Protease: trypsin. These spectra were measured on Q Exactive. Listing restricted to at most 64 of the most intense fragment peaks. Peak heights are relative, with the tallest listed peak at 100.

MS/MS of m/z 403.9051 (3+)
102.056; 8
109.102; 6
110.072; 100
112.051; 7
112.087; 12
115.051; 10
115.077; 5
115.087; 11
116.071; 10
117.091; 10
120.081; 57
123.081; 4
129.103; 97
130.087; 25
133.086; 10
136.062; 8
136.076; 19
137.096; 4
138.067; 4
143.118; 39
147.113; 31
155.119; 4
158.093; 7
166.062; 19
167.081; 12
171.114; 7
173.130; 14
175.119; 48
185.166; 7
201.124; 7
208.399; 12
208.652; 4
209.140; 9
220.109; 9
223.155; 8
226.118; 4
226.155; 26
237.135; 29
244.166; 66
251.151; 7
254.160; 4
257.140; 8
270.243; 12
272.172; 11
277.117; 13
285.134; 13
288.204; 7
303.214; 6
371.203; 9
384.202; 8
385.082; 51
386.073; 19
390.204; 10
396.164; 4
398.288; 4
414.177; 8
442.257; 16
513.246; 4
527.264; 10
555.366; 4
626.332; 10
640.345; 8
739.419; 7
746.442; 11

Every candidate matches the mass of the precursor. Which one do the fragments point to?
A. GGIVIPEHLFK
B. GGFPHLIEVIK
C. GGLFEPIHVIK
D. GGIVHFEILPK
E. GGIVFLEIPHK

Option D, GGIVHFEILPK. The counts of b and y ions that match are 3 for A, 2 for B, 2 for C, 5 for D and 3 for E.

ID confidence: very strong, 99%
Peak annotations: {"y1": 147.113, "y2": 244.166, "y6": 746.442, "y7 2+": 442.257, "b2": 115.051, "y1-H2O": 129.103, "y1-NH3": 130.087, "y2-H2O": 226.155, "internal-VHF": 384.202, "internal-FEI": 390.204, "internal-HFE-H2O": 396.164, "internal-HFE": 414.177, "internal-VHFE": 513.246, "internal-HFEI": 527.264, "immonium E": 102.056, "immonium H": 110.072, "immonium F": 120.081}